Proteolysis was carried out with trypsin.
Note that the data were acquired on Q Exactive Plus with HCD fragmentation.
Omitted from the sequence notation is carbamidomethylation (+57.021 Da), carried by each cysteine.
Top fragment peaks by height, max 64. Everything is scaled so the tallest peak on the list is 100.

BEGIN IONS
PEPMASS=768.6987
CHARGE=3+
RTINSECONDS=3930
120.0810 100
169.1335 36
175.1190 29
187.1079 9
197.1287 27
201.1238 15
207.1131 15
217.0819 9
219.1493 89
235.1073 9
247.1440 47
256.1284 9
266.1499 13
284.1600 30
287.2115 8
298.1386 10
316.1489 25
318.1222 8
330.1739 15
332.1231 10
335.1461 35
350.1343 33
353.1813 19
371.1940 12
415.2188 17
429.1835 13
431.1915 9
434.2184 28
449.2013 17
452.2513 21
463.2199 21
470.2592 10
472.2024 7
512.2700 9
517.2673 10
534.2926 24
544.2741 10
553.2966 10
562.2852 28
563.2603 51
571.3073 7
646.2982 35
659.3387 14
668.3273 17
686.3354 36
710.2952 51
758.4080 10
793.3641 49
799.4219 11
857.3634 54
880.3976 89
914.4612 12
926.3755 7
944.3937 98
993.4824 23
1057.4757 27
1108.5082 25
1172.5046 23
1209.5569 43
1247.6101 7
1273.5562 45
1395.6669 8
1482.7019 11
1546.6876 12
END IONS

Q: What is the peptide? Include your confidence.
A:
1. VFSDLPVSSVTDLSFM[Oxidation]EVCR [very high, 99%]

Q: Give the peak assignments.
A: 120.08 immonium F, 944.39 y7, 880.40 y7-CH4SO, 219.15 a2, 857.36 y6, 563.26 y4, 710.30 y5, 793.36 y6-CH4SO, 247.14 b2, 1273.56 y10, 1209.56 y10-CH4SO, 169.13 internal PV-CO, 335.15 y2, 646.30 y5-CH4SO, 350.13 internal FSD, 284.16 internal PVS, 175.12 y1, 434.22 y3, 562.29 b5, 197.13 internal PV, 1057.48 y8, 1108.51 y9-CH4SO, 316.15 internal SDL, 534.29 a5, 993.48 y8-CH4SO, 1172.50 y9, 463.22 internal FSDL, 449.20 b4, 201.12 internal VT, 207.11 internal FS-CO, 659.34 b6, 266.15 internal PVS-H2O, 429.18 y6 2+, 371.19 internal PVSS, 914.46 b9-H2O, 1546.69 y13, 332.12 internal FSD-H2O, 470.26 internal PVSSV, 298.14 internal SDL-H2O, 758.41 b7, 544.27 b5-H2O, 431.19 b4-H2O, 187.11 internal VS, 217.08 internal TD, 235.11 internal FS, 318.12 y2-NH3, 571.31 internal PVSSVT, 926.38 y7-H2O, 1247.61 b12

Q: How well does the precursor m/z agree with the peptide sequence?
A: The calculated m/z is 768.7011, so the error is -3.1 ppm.